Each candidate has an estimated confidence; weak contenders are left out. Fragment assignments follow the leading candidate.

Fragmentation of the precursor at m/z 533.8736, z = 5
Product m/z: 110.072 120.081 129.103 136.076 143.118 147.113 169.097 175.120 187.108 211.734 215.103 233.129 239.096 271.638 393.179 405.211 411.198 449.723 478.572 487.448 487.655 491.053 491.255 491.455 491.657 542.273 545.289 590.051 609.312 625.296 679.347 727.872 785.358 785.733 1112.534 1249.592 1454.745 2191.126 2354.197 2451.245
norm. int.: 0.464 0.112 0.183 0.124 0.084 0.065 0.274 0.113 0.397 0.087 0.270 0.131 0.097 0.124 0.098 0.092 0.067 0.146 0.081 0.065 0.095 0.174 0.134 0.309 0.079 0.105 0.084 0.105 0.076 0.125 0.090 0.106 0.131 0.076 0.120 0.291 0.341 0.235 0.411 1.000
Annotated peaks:
- imm H, 110.072
- imm Y, 136.076
- y1, 175.120
- a2, 187.108
- b2, 215.103
- y4++, 271.638
- y7++, 393.179
- y3, 405.211
- y8++, 449.723
- y13+++, 478.572
- y21^5, 491.053
- y21^5 13C, 491.255
- y21^5 13C2, 491.455
- y21^5 13C3, 491.657
- y4, 542.273
- y11++, 625.296
- y7, 785.358
- y10, 1112.534
- y11, 1249.592
- y19, 2191.126
- y20, 2354.197
- y21, 2451.245
Rank 1: VDPYLRPLYDALHDVLGADHTER
Reliability: 0.99
Chemical formula: C119H181N33O37 | Theoretical neutral mass: 2664.3296 Da | Precursor mass error: +0.8 ppm | Matched intensity: 70% | Precursor neutral mass: 2664.332 Da

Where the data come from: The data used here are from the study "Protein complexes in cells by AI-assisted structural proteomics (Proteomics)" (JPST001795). The sample is from Bacillus subtilis subsp. subtilis str. 168. Sample details: strain: 168. Digest: trypsin. Data acquired on Q Exactive.